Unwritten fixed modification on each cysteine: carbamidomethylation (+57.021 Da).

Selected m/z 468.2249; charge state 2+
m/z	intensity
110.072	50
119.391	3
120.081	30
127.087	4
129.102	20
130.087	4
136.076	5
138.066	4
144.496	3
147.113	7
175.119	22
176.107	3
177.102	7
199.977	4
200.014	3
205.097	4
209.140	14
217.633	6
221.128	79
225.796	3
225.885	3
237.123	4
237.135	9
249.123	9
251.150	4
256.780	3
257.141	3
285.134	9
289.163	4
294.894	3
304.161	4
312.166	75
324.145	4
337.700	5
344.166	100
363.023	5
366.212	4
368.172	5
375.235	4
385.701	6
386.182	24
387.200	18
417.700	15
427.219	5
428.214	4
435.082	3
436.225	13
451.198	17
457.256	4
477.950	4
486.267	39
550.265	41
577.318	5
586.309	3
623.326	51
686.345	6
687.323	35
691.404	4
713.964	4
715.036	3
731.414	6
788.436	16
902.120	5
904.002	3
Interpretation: TFHVM[+15.9949]ER
Conf.: 99%
Other candidates: -
Precursor mass error: +2.3 ppm
Intensity explained: 77%
Cleavages seen: 6 of 6
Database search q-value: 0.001
From protein: Predicted inosine-uridine preferring nucleoside hydrolase (A0A0F7SRL5)
Location: 51-57
Species: Phaffia rhodozyma
Neutral mass: 934.435 Da
Peak assignments: 175.119 -> y1+, 304.161 -> y2+, 451.198 -> y3+, 550.265 -> y4+, 687.323 -> y5+, 344.166 -> y5++, 417.700 -> y6++, 249.123 -> b2+, 386.182 -> b3+, 387.200 -> y3-CH4SO+, 486.267 -> y4-CH4SO+, 623.326 -> y5-CH4SO+, 312.166 -> y5-CH4SO++, 385.701 -> y6-CH4SO++, 368.172 -> b3-H2O+, 221.128 -> a2+, 436.225 -> prec-CH4SO++, 209.140 -> int HV-CO, 237.135 -> int HV, 257.141 -> int FH-CO, 285.134 -> int FH, 110.072 -> imm H, 120.081 -> imm F

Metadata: The sample comes from Phaffia rhodozyma. Proteins were extracted from 12 h cultures in urea buffer, alkylated with iodoacetamide, digested with trypsin and desalted on C18. K-ε-GG peptides were enriched by antibody. Analysis used nanoLC C18 on a Q Exactive HF-X in positive mode, DDA top20 with HCD. Sample details: strain: CBS 6938; genotype: wild type; material: cells; time: 12 h culture; extract: K-ε-GG ubiquitin remnant peptide enrichment. Protease: trypsin. The instrument in this experiment was Q Exactive HF-X; ions were fragmented by HCD.